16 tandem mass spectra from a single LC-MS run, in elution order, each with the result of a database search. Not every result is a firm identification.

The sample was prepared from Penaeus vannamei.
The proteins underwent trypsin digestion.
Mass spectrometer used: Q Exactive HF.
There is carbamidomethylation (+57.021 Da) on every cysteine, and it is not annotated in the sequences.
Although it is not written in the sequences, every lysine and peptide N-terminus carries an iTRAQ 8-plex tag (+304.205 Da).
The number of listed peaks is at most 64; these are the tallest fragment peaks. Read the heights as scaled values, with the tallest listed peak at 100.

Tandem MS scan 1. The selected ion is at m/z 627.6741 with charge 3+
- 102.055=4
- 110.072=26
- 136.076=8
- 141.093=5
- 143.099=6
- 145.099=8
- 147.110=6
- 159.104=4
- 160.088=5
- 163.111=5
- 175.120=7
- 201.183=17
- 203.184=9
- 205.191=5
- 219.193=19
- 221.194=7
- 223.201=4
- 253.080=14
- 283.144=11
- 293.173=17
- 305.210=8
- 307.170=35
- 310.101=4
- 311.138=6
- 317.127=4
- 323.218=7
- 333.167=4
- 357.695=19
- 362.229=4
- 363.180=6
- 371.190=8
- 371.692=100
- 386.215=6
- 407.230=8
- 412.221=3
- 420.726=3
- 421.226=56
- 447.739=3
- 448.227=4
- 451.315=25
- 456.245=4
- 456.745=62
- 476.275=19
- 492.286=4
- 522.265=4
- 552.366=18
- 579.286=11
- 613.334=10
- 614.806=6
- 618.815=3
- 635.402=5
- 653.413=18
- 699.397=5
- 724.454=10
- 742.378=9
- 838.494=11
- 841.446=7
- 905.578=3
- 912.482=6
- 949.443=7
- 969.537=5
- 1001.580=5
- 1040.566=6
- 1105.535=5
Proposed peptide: GNHEVAMNATTK, 99%
Calculated mass: 1880.0036 Da | Backbone bonds with an ion: 11 of 11 | Organism: Penaeus vannamei
Peak labels: y1 = 451.315, y2 = 552.366, y3 = 653.413, y4 = 724.454, y5 = 838.494, y6 = 969.537, y7 = 1040.566, b1 = 362.229, b2 = 476.275, b3 = 613.334, b3²⁺ = 307.170, b4 = 742.378, b4²⁺ = 371.692, b5 = 841.446, b5²⁺ = 421.226, b6 = 912.482, b6²⁺ = 456.745, b7²⁺ = 522.265, b8²⁺ = 579.286, b9²⁺ = 614.806, y3-H2O = 635.402, b4-NH3²⁺ = 363.180, b5-H2O²⁺ = 412.221, b6-H2O²⁺ = 447.739, b6-NH3²⁺ = 448.227, internal AMN = 317.127, E immonium = 102.055, H immonium = 110.072, intact tag = 305.210

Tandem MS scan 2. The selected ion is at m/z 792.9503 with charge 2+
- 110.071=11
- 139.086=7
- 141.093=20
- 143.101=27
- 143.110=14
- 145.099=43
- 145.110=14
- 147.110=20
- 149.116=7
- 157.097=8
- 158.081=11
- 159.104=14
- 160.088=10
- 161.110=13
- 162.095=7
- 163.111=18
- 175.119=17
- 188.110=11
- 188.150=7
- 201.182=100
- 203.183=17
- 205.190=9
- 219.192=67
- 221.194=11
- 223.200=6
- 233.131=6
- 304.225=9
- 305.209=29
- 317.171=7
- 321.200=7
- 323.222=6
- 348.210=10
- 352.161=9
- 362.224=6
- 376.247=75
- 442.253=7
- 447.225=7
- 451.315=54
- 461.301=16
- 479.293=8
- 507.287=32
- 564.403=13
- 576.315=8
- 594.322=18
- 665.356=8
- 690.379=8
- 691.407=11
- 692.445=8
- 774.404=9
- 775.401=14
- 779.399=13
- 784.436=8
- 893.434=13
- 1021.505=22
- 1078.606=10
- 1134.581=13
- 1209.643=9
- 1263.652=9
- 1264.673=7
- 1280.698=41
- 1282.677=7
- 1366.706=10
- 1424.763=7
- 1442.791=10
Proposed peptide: AMSANNQLK, 99%
Calculated mass: 1583.8915 Da | Backbone bonds with an ion: 8 of 8 | Organism: Penaeus vannamei
Peak labels: y1 = 451.315, y2 = 564.403, y3 = 692.445, y7 = 1078.606, y8 = 1209.643, b1 = 376.247, b2 = 507.287, b3 = 594.322, b4 = 665.356, b5 = 779.399, b6 = 893.434, b7 = 1021.505, b8 = 1134.581, b3-H2O = 576.315, a2 = 479.293, prec-NH3²⁺ = 784.436, intact tag = 305.209

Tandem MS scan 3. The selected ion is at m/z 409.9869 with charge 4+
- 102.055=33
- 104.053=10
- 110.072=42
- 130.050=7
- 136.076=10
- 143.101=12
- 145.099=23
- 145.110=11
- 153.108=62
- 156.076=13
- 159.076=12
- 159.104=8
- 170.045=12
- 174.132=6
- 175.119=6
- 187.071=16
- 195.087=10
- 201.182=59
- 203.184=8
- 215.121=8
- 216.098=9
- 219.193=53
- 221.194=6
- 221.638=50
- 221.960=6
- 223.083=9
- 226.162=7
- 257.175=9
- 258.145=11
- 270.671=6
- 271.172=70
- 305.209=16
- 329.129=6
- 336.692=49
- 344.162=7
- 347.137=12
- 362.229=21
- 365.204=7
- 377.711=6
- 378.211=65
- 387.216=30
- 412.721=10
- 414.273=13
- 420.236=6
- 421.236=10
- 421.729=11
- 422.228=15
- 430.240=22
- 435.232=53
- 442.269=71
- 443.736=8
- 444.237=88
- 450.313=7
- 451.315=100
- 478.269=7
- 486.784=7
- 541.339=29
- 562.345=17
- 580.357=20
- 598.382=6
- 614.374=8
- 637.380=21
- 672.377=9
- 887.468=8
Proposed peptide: HVMTNLGEK, 99%
Calculated mass: 1635.9228 Da | Backbone bonds with an ion: 8 of 8
Peak labels: y1 = 451.315, y1²⁺ = 226.162, y2 = 580.357, y3 = 637.380, b1 = 442.269, b1²⁺ = 221.638, b2 = 541.339, b2²⁺ = 271.172, b3 = 672.377, b3²⁺ = 336.692, b4²⁺ = 387.216, b5 = 887.468, b5²⁺ = 444.237, y2-H2O = 562.345, b4-H2O²⁺ = 378.211, b5-H2O²⁺ = 435.232, a1 = 414.273, internal GE-CO = 159.076, internal GE = 187.071, internal TN = 216.098, internal MTN-H2O = 329.129, internal MTN = 347.137, E immonium = 102.055, M immonium = 104.053, H immonium = 110.072, intact tag = 305.209

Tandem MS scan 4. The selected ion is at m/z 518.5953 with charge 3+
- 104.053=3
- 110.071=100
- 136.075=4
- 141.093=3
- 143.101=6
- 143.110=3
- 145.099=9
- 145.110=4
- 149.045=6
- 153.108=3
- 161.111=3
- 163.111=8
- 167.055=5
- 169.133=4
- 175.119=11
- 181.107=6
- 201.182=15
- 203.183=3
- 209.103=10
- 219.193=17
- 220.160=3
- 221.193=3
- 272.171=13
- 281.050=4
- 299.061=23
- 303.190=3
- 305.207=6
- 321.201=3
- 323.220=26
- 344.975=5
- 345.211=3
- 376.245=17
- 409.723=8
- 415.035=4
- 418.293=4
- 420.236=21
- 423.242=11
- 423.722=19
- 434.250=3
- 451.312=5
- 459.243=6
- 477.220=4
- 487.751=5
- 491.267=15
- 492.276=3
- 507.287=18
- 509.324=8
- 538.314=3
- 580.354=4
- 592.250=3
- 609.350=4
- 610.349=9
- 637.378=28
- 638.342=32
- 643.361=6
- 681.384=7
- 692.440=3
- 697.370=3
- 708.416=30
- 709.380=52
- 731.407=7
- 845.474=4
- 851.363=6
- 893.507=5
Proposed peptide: AMPVGTTDNMGR, 90%
Calculated mass: 1552.7645 Da | Backbone bonds with an ion: 6 of 11 | Organism: Penaeus vannamei
Peak labels: y1 = 175.119, y4 = 477.220, y5 = 592.250, y8 = 851.363, b1 = 376.245, b2 = 507.287, M immonium = 104.053

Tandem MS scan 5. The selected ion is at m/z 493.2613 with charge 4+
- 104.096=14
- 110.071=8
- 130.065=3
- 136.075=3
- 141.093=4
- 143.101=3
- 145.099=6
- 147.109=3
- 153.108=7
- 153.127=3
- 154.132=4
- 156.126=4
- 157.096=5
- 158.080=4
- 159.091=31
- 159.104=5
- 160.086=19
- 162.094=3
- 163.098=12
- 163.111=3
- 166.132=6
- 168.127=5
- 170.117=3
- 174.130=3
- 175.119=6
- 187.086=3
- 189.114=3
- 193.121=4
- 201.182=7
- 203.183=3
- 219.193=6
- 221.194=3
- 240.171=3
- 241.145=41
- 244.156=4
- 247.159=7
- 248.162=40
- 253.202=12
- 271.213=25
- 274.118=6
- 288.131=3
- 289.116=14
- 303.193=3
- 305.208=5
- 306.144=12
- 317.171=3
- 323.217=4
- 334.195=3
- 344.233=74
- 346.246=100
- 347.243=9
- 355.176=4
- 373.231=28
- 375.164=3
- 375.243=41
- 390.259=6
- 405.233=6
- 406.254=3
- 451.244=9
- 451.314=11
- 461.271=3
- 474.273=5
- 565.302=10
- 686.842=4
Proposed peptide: MRPPDIDQDM[Oxidation]K, 90%
Calculated mass: 1969.0222 Da | Backbone bonds with an ion: 4 of 10 | Organism: Penaeus vannamei
Peak labels: y1 = 451.314, b5²⁺ = 451.244, b7²⁺ = 565.302, b9²⁺ = 686.842

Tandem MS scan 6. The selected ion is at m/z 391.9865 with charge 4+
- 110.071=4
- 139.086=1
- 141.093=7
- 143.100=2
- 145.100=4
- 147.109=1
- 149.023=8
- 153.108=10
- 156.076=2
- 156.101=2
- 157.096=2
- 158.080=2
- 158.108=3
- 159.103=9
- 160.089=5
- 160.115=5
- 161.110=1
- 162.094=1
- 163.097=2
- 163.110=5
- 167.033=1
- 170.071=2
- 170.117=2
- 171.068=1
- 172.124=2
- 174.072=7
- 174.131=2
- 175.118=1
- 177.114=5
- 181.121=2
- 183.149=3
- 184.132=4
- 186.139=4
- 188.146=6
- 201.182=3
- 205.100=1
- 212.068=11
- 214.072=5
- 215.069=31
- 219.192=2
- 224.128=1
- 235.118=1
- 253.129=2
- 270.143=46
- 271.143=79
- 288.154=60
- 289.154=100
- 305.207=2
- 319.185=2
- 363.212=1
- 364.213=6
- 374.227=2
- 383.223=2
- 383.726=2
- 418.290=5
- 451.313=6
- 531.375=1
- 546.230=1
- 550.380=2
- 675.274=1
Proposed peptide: LVEHAM[Oxidation]IK, 75%
Peak labels: y1 = 451.313, y7³⁺ = 383.223, b1 = 418.290, H immonium = 110.071

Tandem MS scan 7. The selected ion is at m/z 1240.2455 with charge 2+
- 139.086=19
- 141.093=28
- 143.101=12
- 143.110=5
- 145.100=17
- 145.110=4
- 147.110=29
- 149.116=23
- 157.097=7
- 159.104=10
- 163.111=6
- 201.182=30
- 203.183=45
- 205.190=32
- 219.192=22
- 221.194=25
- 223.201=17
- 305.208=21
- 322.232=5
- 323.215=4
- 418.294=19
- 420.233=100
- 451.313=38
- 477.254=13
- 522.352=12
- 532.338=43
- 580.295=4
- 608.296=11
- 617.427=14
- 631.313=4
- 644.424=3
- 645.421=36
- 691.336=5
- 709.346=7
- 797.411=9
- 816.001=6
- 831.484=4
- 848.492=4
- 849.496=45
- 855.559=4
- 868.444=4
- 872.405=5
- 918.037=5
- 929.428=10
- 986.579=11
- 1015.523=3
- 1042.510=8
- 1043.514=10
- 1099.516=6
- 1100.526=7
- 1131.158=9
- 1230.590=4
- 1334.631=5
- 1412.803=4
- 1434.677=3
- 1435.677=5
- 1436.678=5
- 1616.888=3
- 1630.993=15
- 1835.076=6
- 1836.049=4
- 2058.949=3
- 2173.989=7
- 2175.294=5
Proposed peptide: LNIPIKEVDPTEAK, 99%
Calculated mass: 2478.4826 Da | Backbone bonds with an ion: 7 of 13
Peak labels: y1 = 451.313, y2 = 522.352, y5 = 849.496, y11 = 1835.076, y11²⁺ = 918.037, b1 = 418.294, b2 = 532.338, b3 = 645.421, b5 = 855.559, b9 = 1630.993, b9²⁺ = 816.001, y5-H2O = 831.484, a3 = 617.427, internal PIKEVD = 986.579

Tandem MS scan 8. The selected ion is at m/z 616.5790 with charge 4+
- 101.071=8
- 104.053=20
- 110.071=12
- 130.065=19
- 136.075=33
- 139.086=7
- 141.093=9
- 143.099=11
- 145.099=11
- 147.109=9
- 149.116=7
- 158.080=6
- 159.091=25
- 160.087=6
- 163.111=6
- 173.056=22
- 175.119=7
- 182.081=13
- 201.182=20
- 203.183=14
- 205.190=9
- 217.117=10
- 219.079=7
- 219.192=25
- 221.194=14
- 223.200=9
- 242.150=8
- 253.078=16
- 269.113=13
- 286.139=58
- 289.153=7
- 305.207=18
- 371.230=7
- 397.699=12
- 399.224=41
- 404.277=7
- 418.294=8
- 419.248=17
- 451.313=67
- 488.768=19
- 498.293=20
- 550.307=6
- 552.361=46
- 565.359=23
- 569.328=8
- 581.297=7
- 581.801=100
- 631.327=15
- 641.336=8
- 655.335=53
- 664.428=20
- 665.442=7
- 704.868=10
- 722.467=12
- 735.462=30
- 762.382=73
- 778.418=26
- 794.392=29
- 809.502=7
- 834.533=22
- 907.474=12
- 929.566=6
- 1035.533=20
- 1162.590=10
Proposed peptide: RTELGDADFVDMSGLTK, 99%
Calculated mass: 2462.2936 Da | Backbone bonds with an ion: 10 of 16
Peak labels: y1 = 451.313, y2 = 552.361, y3 = 665.442, y4 = 722.467, y5 = 809.502, b6²⁺ = 488.768, b8 = 1162.590, b8²⁺ = 581.801, b9²⁺ = 655.335, b10²⁺ = 704.868, b11²⁺ = 762.382, internal LGD = 286.139, M immonium = 104.053

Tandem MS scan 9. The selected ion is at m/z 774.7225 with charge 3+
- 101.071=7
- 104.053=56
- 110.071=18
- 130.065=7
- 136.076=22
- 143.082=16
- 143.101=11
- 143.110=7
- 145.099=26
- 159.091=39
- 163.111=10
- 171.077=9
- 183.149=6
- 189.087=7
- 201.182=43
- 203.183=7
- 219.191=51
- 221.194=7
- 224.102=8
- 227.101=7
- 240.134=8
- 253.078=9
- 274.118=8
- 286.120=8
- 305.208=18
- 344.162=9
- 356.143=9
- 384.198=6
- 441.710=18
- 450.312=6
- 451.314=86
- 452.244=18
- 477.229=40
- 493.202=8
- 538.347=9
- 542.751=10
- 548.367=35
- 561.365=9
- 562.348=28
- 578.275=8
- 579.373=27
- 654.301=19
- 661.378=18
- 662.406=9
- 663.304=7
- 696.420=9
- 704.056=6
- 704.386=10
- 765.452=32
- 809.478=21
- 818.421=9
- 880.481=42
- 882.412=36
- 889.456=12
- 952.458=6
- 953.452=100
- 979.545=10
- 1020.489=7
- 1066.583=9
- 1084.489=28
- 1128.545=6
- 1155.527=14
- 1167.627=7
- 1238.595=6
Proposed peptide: M[Oxidation]SDLDAMATSVDWQK, 99%
Calculated mass: 2321.1493 Da | Backbone bonds with an ion: 12 of 14 | Organism: Penaeus vannamei
Peak labels: y1 = 451.314, y2 = 579.373, y3 = 765.452, y4 = 880.481, y5 = 979.545, y6 = 1066.583, y7 = 1167.627, b1 = 452.244, b3 = 654.301, b5 = 882.412, b6 = 953.452, b7 = 1084.489, b8 = 1155.527, y2-H2O = 561.365, y2-NH3 = 562.348, b6-CH4SO = 889.456, b7-CH4SO = 1020.489, internal TS-H2O = 171.077, internal TS = 189.087, internal AMA = 274.118, Q immonium = 101.071, M immonium = 104.053, W immonium = 159.091, intact tag = 305.208

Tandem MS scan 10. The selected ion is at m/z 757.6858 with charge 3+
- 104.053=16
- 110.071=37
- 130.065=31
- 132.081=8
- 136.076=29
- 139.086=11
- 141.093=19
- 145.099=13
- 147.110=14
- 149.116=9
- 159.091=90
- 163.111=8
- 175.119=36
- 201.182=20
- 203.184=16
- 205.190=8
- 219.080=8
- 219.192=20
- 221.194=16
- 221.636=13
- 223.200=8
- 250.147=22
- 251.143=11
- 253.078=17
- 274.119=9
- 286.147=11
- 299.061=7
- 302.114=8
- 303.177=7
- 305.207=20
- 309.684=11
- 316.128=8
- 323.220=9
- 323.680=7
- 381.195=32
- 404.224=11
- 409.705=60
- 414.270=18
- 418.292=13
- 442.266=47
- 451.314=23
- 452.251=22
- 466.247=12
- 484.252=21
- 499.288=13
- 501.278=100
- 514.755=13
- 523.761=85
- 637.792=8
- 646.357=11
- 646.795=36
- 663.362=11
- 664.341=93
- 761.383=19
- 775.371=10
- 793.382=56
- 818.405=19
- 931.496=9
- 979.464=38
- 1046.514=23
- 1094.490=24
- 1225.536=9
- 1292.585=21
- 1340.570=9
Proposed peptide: HGFDGLDMDWEYPTQR, 99%
Calculated mass: 2270.0369 Da | Backbone bonds with an ion: 15 of 15
Peak labels: y1 = 175.119, y2 = 303.177, y3 = 404.224, y4 = 501.278, y4²⁺ = 251.143, y5 = 664.341, y6 = 793.382, y7 = 979.464, y8 = 1094.490, y9 = 1225.536, y10 = 1340.570, b1 = 442.266, b1²⁺ = 221.636, b2 = 499.288, b2²⁺ = 250.147, b3 = 646.357, b3²⁺ = 323.680, b4 = 761.383, b4²⁺ = 381.195, b5 = 818.405, b5²⁺ = 409.705, b6 = 931.496, b6²⁺ = 466.247, b7 = 1046.514, b7²⁺ = 523.761, b9 = 1292.585, b9²⁺ = 646.795, y2-NH3 = 286.147, y4-NH3 = 484.252, y6-H2O = 775.371, b7-H2O²⁺ = 514.755, b9-H2O²⁺ = 637.792, a1 = 414.270, internal DW-CO = 274.119, internal DW = 302.114, internal WE = 316.128, M immonium = 104.053, H immonium = 110.071, Y immonium = 136.076, W immonium = 159.091

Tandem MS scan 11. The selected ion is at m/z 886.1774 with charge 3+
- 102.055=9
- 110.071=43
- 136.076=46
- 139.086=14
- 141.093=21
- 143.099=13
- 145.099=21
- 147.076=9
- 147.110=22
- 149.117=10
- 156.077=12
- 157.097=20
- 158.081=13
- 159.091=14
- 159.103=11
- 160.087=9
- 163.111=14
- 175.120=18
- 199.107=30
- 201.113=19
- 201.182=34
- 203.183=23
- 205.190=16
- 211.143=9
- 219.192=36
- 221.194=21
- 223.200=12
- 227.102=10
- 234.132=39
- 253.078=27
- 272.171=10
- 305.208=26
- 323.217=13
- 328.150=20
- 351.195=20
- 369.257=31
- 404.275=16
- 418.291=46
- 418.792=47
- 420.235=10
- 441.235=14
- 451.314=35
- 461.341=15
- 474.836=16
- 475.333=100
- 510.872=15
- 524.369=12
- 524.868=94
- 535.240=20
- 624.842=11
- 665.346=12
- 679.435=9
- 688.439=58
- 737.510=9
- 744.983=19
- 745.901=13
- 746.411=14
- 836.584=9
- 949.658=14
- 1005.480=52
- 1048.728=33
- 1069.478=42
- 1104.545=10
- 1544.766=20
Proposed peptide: KVLVPTEIVPQDM[Oxidation]YFPR, 90%
Calculated mass: 2655.4920 Da | Backbone bonds with an ion: 9 of 16 | Organism: Penaeus vannamei
Peak labels: y1 = 175.120, y2 = 272.171, y8 = 1069.478, y8²⁺ = 535.240, b1 = 737.510, b1²⁺ = 369.257, b2 = 836.584, b2²⁺ = 418.792, b3 = 949.658, b3²⁺ = 475.333, b4 = 1048.728, b4²⁺ = 524.868, b7²⁺ = 688.439, b8²⁺ = 744.983, y8-CH4SO = 1005.480, y9-CH4SO = 1104.545, y13-CH4SO = 1544.766, b7-H2O²⁺ = 679.435, internal PTE = 328.150, internal PTEI = 441.235, E immonium = 102.055, Y immonium = 136.076

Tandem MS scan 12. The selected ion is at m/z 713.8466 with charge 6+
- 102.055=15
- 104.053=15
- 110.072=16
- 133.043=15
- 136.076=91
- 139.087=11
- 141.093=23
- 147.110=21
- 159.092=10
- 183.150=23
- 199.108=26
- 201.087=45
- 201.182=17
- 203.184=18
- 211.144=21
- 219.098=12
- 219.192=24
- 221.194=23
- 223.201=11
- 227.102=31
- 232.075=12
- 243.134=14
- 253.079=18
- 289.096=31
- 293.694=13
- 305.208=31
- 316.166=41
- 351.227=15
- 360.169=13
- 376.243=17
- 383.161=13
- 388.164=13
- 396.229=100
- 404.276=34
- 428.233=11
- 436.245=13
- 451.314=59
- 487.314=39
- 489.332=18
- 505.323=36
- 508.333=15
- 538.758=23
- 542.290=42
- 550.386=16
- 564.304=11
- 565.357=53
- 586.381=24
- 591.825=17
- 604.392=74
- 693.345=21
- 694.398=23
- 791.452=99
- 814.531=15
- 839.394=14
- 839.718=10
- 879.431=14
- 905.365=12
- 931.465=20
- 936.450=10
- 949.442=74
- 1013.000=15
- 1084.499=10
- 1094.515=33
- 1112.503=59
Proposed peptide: VTVPIVSDDECRDAYGQSDIEDSMICAGVPEGGK, 90%
Calculated mass: 4277.0388 Da | Backbone bonds with an ion: 11 of 33
Peak labels: y1 = 451.314, y2 = 508.333, y3 = 565.357, y4 = 694.398, y5 = 791.452, y5²⁺ = 396.229, b1 = 404.276, b2 = 505.323, b3 = 604.392, b5 = 814.531, b14²⁺ = 931.465, b15²⁺ = 1013.000, b2-H2O = 487.314, b3-H2O = 586.381, internal PI-CO = 183.150, internal PE-CO = 199.108, internal PI = 211.144, internal PE = 227.102, internal CA = 232.075, internal IE = 243.134, internal CAG = 289.096, internal CAGV = 388.164, E immonium = 102.055, M immonium = 104.053, C(cam) immonium = 133.043, Y immonium = 136.076, intact tag = 305.208

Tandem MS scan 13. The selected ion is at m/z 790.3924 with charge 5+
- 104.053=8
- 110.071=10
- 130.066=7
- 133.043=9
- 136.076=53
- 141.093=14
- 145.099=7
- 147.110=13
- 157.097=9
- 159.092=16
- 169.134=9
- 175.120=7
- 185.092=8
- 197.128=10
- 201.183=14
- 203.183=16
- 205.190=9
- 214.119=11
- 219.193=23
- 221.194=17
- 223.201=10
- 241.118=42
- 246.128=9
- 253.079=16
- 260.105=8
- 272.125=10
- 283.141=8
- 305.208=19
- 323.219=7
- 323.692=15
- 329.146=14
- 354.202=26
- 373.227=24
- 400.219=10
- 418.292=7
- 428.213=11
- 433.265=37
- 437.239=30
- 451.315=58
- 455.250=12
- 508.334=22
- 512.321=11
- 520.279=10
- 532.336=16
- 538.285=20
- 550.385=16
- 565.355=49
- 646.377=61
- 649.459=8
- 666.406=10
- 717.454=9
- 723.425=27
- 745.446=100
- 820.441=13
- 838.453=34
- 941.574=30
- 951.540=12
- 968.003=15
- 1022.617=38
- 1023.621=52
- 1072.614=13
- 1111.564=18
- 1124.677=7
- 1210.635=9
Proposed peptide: QVNVPVMTNNDCDSVYGIVGDGVVCIDGTGGK, 90%
Calculated mass: 3946.9324 Da | Backbone bonds with an ion: 15 of 31 | Organism: Penaeus vannamei
Peak labels: y1 = 451.315, y2 = 508.334, y3 = 565.355, y4 = 666.406, y5 = 723.425, y6 = 838.453, y7 = 951.540, y8 = 1111.564, y9 = 1210.635, b1 = 433.265, b2 = 532.336, b3 = 646.377, b4 = 745.446, b6 = 941.574, b7 = 1072.614, y6-H2O = 820.441, a4 = 717.454, internal VG = 157.097, internal VP-CO = 169.134, internal VP = 197.128, internal VN = 214.119, internal VC = 260.105, internal VGDG = 329.146, M immonium = 104.053, C(cam) immonium = 133.043, Y immonium = 136.076, intact tag = 305.208

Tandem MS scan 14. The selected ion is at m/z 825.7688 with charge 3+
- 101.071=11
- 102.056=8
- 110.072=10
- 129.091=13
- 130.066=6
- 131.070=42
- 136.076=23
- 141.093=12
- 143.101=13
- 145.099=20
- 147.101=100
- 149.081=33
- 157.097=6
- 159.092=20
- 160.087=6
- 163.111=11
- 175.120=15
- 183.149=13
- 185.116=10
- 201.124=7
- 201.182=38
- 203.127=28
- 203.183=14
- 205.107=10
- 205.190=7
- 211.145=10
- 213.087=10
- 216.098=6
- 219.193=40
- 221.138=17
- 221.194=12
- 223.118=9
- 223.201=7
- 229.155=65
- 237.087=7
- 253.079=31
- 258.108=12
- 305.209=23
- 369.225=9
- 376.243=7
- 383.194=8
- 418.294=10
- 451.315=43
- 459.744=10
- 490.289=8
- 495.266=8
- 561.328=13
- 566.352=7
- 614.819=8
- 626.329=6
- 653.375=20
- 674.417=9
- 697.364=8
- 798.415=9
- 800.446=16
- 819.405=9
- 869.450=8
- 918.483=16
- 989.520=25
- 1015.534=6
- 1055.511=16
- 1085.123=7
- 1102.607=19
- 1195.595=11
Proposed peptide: GQALEDALQETSQFSDK, 99%
Calculated mass: 2474.2750 Da | Backbone bonds with an ion: 11 of 16 | Organism: Penaeus vannamei
Peak labels: y1 = 451.315, y2 = 566.352, y3 = 653.375, y4 = 800.446, y6 = 1015.534, b2 = 490.289, b3 = 561.328, b4 = 674.417, b6 = 918.483, b7 = 989.520, b8 = 1102.607, Q immonium = 101.071, E immonium = 102.056

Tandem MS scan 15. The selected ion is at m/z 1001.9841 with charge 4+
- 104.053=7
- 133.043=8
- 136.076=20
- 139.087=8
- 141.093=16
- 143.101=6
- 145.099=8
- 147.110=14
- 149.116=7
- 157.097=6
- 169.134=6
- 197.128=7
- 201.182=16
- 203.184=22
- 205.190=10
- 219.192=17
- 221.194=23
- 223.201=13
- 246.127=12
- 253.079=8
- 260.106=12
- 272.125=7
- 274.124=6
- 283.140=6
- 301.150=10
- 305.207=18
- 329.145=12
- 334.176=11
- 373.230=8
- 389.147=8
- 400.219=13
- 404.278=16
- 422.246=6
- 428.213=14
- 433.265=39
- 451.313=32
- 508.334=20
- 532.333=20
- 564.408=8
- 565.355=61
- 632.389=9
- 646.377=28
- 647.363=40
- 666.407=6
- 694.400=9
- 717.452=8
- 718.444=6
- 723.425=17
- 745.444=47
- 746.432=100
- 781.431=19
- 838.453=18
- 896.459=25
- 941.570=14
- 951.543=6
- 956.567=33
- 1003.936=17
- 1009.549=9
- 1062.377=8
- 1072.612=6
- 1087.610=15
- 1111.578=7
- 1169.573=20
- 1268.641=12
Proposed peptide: QVDVPIMTNDDCDAVYGIVGNGVVCIDSEGGK, 90%
Calculated mass: 4003.9427 Da | Backbone bonds with an ion: 15 of 31 | Organism: Penaeus vannamei
Peak labels: y1 = 451.313, y2 = 508.334, y3 = 565.355, y4 = 694.400, y5 = 781.431, y6 = 896.459, y7 = 1009.549, y8 = 1169.573, y9 = 1268.641, b1 = 433.265, b2 = 532.333, b3 = 647.363, b4 = 746.432, b6 = 956.567, b7 = 1087.610, internal VG = 157.097, internal VP-CO = 169.134, internal VP = 197.128, internal VC = 260.106, internal AVY = 334.176, internal CID = 389.147, M immonium = 104.053, C(cam) immonium = 133.043, Y immonium = 136.076

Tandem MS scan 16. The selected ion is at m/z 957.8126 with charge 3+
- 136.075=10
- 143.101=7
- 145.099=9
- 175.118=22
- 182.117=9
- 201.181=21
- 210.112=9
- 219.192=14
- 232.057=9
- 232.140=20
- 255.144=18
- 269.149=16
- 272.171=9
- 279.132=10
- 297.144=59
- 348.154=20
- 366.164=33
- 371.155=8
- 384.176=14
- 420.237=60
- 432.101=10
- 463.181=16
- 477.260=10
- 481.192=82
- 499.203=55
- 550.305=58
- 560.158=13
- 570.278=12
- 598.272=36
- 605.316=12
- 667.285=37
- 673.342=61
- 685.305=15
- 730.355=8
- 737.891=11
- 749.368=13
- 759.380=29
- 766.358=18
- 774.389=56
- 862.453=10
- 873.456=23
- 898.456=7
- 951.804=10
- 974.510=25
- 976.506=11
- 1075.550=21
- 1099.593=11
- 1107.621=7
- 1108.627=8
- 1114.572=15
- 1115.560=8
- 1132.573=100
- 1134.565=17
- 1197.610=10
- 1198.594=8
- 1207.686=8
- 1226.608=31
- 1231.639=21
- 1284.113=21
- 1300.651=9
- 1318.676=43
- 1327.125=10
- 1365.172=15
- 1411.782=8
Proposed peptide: DGQSGINYEEFLDALRPSMTAPR, 99%
Calculated mass: 2870.4176 Da | Backbone bonds with an ion: 11 of 22 | Organism: Penaeus vannamei
Peak labels: y1 = 175.118, y2 = 272.171, y7 = 759.380, y10 = 1099.593, y10²⁺ = 550.305, y13²⁺ = 737.891, y22²⁺ = 1226.608, b1 = 420.237, b2 = 477.260, b3 = 605.316, b5 = 749.368, b6 = 862.453, b7 = 976.506, b21²⁺ = 1300.651, y2-NH3 = 255.144, y8-NH3 = 898.456, y11-NH3 = 1197.610, prec-H2O³⁺ = 951.804, Y immonium = 136.075